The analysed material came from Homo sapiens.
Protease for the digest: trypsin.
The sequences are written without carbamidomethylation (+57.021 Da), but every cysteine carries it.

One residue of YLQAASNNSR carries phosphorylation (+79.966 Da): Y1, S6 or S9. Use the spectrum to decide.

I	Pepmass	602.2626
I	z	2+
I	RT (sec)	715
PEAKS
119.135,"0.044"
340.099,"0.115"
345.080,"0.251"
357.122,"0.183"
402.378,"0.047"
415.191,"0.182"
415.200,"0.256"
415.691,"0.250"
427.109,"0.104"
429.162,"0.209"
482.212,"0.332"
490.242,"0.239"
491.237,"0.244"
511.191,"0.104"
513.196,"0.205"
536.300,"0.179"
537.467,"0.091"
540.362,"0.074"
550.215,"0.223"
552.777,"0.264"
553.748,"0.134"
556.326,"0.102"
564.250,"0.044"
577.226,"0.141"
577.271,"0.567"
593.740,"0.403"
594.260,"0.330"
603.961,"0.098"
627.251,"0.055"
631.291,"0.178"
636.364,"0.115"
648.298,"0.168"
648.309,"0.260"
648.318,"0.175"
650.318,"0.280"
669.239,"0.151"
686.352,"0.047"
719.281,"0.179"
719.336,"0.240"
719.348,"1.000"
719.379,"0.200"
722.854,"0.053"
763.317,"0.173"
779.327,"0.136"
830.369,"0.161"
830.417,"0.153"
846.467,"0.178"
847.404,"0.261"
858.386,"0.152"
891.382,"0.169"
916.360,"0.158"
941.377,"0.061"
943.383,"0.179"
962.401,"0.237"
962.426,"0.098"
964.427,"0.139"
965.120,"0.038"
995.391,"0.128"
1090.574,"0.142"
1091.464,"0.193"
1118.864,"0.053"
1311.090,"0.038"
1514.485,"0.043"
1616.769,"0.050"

Y(+79.97)LQAASNNSR, modified at Y1. A modification at Y1 accounts for y5 at 577.271, y7 at 719.348 and y8 at 847.404, whereas one at S6 does not. Checked against y5 at 577.271, y7 at 719.348 and y8 at 847.404: Y1 fits, no fit for S9.

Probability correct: 0.99
Peak assignments:
| m/z | ion |
|---|---|
| 357.122 | b2 |
| 415.200 | y8-H2O 2+ |
| 415.691 | y8-NH3 2+ |
| 490.242 | y4 |
| 577.271 | y5 |
| 627.251 | b5 |
| 648.309 | y6 |
| 719.348 | y7 |
| 830.369 | y8-NH3 |
| 847.404 | y8 |